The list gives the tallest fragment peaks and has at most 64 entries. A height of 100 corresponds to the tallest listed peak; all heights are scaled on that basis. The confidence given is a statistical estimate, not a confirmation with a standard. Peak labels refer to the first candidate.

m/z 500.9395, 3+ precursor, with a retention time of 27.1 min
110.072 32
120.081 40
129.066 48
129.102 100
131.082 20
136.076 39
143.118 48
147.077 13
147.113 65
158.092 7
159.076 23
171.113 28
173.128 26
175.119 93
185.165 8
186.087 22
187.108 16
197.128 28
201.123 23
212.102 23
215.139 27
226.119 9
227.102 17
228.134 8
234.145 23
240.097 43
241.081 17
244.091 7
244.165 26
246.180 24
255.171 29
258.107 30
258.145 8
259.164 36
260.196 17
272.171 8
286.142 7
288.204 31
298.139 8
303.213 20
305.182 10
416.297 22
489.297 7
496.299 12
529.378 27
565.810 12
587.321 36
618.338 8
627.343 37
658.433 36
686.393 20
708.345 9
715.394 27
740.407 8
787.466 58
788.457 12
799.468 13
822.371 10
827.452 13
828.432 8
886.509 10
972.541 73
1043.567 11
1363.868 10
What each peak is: y(1) +R 175.12, y(2) +K 303.21, y(3) +I 416.30, y(4) +L 529.38, y(5) +E 658.43, y(6) +E 787.47, y(8) +GQ 972.54, y(10)^2+ +SA 565.81, b(2) +EQ 258.11, y(1)-NH3 158.09, b(2)-H2O 240.10, b(2)-NH3 241.08
Possible identities:
  EQISAGQEELIKR 99%
Modifications: none; Formula: C63H109N19O23; Monoisotopic mass: 1499.7944 Da; Error: +1.5 ppm; Matched intensity: 27%; Backbone bonds with an ion: 9 of 12; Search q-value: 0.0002; Measured neutral mass: 1499.797 Da; Order not fixed by the main ion series: E1-Q2, S4-A5, G6-Q7

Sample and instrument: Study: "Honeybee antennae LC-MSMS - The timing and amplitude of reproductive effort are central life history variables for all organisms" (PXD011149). Sample organism: Apis mellifera. The digest was prepared with trypsin. Instrument | Q Exactive.